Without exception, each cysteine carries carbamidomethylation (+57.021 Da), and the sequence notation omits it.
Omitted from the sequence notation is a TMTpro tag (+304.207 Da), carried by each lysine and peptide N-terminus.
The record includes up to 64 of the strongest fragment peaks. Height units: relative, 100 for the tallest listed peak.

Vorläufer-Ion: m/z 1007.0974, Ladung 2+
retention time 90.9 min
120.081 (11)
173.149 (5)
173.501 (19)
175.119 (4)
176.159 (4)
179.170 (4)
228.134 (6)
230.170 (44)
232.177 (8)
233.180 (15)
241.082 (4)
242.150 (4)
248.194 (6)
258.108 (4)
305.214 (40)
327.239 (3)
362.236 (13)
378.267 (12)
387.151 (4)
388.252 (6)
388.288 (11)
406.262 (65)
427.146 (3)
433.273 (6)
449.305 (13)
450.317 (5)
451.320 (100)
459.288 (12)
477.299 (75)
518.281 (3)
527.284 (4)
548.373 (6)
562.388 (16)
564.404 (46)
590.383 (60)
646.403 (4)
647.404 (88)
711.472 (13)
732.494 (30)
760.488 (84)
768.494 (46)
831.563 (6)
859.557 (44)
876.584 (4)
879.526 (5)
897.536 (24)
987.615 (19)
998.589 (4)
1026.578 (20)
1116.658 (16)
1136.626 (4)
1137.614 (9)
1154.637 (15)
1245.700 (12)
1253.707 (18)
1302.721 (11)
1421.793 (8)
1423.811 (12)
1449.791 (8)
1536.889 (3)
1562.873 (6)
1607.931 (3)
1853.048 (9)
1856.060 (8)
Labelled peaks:
y1	451.32
b4	647.40
b5	760.49
b2	477.30
b1	406.26
b3	590.38
y4	768.49
y2	564.40
b6	859.56
cleaved tag	305.21
a5	732.49
y5	897.54
y6	1026.58
b7	987.62
y8	1253.71
b8	1116.66
a3	562.39
y7	1154.64
a2	449.31
y3	711.47
a1	378.27
b9	1245.70
y10	1423.81
b2-H2O	459.29
Imm-F	120.08
b10	1302.72
y7-NH3	1137.61
b11	1449.79
a11	1421.79
internal VQ	228.13
b12	1562.87
a6	831.56
y5-H2O	879.53
internal QE	258.11
internal QEE	387.15
y7-H2O	1136.63
parent-NH3(2+)	998.59
internal ALG	242.15
y11	1536.89
y12	1607.93
Assignment: TALGIVQEEGFLK
Conf.: 99%
Calculated monoisotopic mass: 2012.1803 Da | Mass error: -0.0 ppm | Share of listed intensity explained: 83% | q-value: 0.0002 | Source protein: Mitochondrial uncoupling protein 4 (Slc25a27, Q9EPH5)

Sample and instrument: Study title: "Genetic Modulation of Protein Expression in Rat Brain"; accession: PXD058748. The sample derives from Rattus norvegicus. Experimental condition: material: whole brain. The protease here was trypsin. The instrument in this experiment was Orbitrap Fusion; ions were fragmented by HCD.